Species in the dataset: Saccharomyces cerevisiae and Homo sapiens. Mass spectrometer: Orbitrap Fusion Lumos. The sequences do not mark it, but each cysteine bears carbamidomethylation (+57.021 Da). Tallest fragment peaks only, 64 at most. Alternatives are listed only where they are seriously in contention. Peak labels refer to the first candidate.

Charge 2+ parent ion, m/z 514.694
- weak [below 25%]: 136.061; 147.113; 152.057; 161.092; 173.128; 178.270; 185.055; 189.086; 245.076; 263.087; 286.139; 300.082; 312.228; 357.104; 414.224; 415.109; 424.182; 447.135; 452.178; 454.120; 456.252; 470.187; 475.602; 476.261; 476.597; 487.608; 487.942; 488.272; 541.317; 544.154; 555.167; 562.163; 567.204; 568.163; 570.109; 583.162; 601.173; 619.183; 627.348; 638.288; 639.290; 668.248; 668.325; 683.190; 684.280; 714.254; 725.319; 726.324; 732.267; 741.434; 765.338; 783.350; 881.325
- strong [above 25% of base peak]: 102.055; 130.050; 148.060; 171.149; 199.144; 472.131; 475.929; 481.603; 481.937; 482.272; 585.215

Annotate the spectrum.
a2 171.149, y1 148.060, b2 199.144, immonium E 102.055, y1-H2O 130.050, y7-H3PO4 732.267, b8-H3PO4 783.350, y2 263.087, y2-H2O 245.076, y5-H3PO4 562.163, y6-H3PO4 619.183, b3 312.228, b7-H3PO4 668.325, y4-H3PO4 447.135, int(LGD) 286.139, b8 881.325

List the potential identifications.
VVLGDS(ph)DDE
Confidence in the match: high
Alternative assignments: -

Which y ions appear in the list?
y1 and y2.

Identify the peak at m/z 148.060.
At m/z 148.060: y1, corresponding to the last residue (E), charge 1+.

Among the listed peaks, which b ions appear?
b2, b3 and b8.